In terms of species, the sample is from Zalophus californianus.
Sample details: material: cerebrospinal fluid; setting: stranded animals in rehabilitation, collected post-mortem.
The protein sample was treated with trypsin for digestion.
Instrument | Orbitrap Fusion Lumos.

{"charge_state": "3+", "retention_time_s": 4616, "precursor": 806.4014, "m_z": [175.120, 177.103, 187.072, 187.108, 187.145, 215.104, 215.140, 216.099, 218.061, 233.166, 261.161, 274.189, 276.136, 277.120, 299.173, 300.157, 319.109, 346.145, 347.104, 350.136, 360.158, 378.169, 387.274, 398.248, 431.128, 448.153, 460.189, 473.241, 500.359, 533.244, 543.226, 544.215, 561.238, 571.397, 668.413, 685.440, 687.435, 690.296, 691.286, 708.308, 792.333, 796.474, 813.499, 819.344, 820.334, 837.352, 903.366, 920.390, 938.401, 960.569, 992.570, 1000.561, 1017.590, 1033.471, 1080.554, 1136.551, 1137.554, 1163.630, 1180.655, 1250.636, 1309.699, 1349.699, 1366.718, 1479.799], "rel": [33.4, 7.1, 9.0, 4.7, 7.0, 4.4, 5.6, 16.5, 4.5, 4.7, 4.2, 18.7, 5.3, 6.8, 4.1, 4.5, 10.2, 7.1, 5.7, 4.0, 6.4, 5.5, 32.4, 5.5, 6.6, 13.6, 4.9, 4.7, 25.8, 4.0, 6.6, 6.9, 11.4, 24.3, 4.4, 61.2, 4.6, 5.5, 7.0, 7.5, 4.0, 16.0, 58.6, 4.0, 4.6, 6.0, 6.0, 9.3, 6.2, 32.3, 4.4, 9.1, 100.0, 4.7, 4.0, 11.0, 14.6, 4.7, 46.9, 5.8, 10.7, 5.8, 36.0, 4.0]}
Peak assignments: 175.120 is y1, 187.072 is int. GE, 187.145 is int. TL-CO, 215.140 is int. TL, 216.099 is b2, 218.061 is int. NC, 233.166 is int. LF-CO, 261.161 is int. LF, 274.189 is y2, 276.136 is int. FQ, 277.120 is int. FE, 299.173 is int. NAL, 300.157 is int. LGE, 319.109 is b3, 346.145 is int. CEL, 347.104 is int. NCE, 350.136 is int. GEY, 360.158 is int. FET-H2O, 378.169 is int. FET, 387.274 is y3, 431.128 is b4-NH3, 448.153 is b4, 460.189 is int. NCEL, 500.359 is y4, 533.244 is a5, 543.226 is b5-H2O, 544.215 is b5-NH3, 561.238 is b5, 571.397 is y5, 668.413 is y6-NH3, 685.440 is y6, 690.296 is b6-H2O, 691.286 is b6-NH3, 708.308 is b6, 796.474 is y7-NH3, 813.499 is y7, 819.344 is b7-H2O, 837.352 is b7, 920.390 is b8-H2O, 938.401 is b8, 960.569 is y8, 1000.561 is y9-NH3, 1017.590 is y9, 1033.471 is b9-H2O, 1163.630 is y10-NH3, 1180.655 is y10, 1309.699 is y11, 1349.699 is y12-NH3, 1366.718 is y12, 1479.799 is y13
Peptide matches:
* TNCELFETLGEYGFQNALLVR - near certain
Mods: none
Monoisotopic mass: 2416.1733 Da
Precursor error: +3.8 ppm
Bond coverage: 19 of 20
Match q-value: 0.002
Species: Zalophus californianus